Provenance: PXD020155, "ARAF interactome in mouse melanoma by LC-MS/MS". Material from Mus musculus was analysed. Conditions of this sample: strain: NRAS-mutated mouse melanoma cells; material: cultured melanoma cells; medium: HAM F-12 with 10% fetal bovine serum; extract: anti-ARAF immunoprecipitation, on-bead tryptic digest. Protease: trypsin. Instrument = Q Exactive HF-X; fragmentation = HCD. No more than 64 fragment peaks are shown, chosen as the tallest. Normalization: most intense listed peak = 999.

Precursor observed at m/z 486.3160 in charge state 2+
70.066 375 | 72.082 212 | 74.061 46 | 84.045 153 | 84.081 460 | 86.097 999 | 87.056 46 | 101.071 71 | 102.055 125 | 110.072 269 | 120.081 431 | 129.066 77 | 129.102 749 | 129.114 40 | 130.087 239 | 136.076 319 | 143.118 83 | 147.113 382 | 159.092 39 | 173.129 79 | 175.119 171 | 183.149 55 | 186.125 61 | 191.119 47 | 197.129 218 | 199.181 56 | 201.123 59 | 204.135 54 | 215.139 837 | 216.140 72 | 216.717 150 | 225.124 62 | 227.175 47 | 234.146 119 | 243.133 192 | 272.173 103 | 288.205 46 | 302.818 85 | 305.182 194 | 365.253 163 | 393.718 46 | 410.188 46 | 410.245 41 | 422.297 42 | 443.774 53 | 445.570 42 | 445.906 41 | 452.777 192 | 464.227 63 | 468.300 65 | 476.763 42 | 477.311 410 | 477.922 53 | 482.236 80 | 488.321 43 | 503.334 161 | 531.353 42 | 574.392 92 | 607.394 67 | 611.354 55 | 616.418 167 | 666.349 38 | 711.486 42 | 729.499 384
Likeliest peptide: EILIRLSK - 95%
Modifications: none
Chemical formula: C44H82N12O12
Monoisotopic mass: 970.6175 Da
Cleavages seen: 5 of 7
Precursor neutral mass: 970.617 Da
Stretches of unproven order: E1-I2, R5-L6
Matched peaks:
70.066 375 [none] | 72.082 212 [none] | 74.061 46 [none] | 84.045 153 [Imm-E-18] | 84.081 460 [Imm-K-17] | 86.097 999 [Imm-L/I] | 87.056 46 [none] | 101.071 71 [none] | 102.055 125 [a1] | 110.072 269 [none] | 120.081 431 [none] | 129.066 77 [none] | 129.102 749 [y1-18] | 129.114 40 [Imm-R] | 130.087 239 [y1-17] | 136.076 319 [none] | 143.118 83 [none] | 147.113 382 [y1] | 159.092 39 [none] | 173.129 79 [int(LS-28)] | 175.119 171 [none] | 183.149 55 [none] | 186.125 61 [none] | 191.119 47 [none] | 197.129 218 [none] | 199.181 56 [int(IL-28)] | 201.123 59 [int(LS)] | 204.135 54 [none] | 215.139 837 [a2] | 216.140 72 [none] | 216.717 150 [none] | 225.124 62 [b2-18] | 227.175 47 [int(IL)] | 234.146 119 [y2] | 243.133 192 [b2] | 272.173 103 [none] | 288.205 46 [none] | 302.818 85 [none] | 305.182 194 [none] | 365.253 163 [y6^2] | 393.718 46 [none] | 410.188 46 [none] | 410.245 41 [none] | 422.297 42 [none] | 443.774 53 [none] | 445.570 42 [none] | 445.906 41 [none] | 452.777 192 [none] | 464.227 63 [none] | 468.300 65 [none] | 476.763 42 [none] | 477.311 410 [precursor-18^2] | 477.922 53 [none] | 482.236 80 [none] | 488.321 43 [none] | 503.334 161 [y4] | 531.353 42 [none] | 574.392 92 [none] | 607.394 67 [b5-18] | 611.354 55 [none] | 616.418 167 [y5] | 666.349 38 [none] | 711.486 42 [y6-18] | 729.499 384 [y6]